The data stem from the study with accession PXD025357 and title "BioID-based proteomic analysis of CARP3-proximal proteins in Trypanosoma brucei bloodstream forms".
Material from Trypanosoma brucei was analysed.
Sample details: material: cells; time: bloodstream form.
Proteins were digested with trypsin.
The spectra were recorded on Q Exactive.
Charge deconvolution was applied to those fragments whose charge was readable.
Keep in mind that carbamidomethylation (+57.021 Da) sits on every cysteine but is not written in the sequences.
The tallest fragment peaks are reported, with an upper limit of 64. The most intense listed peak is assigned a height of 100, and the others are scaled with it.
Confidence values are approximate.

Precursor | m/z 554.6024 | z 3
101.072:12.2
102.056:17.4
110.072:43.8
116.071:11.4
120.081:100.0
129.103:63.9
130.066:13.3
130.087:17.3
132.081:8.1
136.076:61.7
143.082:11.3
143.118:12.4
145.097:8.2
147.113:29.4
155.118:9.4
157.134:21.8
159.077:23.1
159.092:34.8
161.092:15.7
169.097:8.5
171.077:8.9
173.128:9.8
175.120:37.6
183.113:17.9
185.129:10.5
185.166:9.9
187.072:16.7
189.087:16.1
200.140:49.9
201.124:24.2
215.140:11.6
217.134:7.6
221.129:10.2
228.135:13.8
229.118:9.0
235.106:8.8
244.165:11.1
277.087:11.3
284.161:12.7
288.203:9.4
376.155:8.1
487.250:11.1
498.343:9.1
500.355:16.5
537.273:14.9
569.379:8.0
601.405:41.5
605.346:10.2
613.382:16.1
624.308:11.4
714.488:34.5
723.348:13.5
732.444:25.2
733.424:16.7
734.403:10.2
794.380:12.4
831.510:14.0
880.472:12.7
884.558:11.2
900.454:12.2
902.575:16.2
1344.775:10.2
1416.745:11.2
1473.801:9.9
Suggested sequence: NLFDGGSAYLHGDAPK
ID confidence: very likely
Modified residues: none | Error: +0.5 ppm | Cleavages seen: 6 of 15 | From protein: Uncharacterized protein (Tb08.5H5.160, Q57UK9) | Position in protein: 155-170 | Protein's organism: Trypanosoma brucei | Precursor neutral mass: 1660.785 Da
What each peak is: y_1 147.113, y_2 244.165, y_5 487.250, y_6 624.308, y_8 900.454, b_2 228.135, y_1-H2O 129.103, y_1-NH3 130.087, a_2 200.140, Imm-H 110.072, Imm-F 120.081, Imm-Y 136.076